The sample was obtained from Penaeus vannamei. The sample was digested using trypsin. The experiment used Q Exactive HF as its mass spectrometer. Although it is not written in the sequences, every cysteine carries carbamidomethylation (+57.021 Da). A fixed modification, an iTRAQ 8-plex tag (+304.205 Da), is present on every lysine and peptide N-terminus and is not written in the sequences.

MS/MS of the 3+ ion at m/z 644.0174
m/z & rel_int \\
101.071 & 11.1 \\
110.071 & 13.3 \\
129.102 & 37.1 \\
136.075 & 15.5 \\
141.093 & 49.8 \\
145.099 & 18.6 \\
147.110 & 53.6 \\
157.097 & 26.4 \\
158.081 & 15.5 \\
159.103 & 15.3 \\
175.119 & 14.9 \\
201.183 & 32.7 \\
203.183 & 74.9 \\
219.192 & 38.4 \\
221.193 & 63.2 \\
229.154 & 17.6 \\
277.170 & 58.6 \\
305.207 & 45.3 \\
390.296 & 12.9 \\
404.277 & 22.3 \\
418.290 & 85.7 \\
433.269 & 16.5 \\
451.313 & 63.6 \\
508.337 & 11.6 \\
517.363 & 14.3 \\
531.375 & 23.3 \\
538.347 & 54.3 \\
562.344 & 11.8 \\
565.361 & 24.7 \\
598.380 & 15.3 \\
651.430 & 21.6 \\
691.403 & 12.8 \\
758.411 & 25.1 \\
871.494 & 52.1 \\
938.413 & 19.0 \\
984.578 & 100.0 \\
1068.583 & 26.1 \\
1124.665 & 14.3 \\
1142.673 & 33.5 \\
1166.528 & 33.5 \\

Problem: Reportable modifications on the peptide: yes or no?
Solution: No modification to report.

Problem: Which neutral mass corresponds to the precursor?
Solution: Applying (m/z − 1.00728) × 3 yields 1929.030 Da.

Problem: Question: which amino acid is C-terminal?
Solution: K, that is, lysine.

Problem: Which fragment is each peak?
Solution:
451.313  y1+ +K
538.347  y2+ +S
651.430  y3+ +L
433.269  b1+ +Q
938.413  b6+
1166.528  b8+ +LD
101.071  immonium Q

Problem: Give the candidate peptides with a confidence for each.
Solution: QMDSDGLDLLSK
ID confidence: 0.99

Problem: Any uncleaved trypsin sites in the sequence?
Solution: No site was missed.

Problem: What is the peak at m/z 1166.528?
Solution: m/z 1166.528 is identified as b8+, representing the first 8 residues (QMDSDGLD), charge 1+.

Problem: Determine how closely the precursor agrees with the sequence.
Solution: With a calculated m/z of 644.0186, the error comes to -1.8 ppm.

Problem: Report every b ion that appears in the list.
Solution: b1, b6 and b8.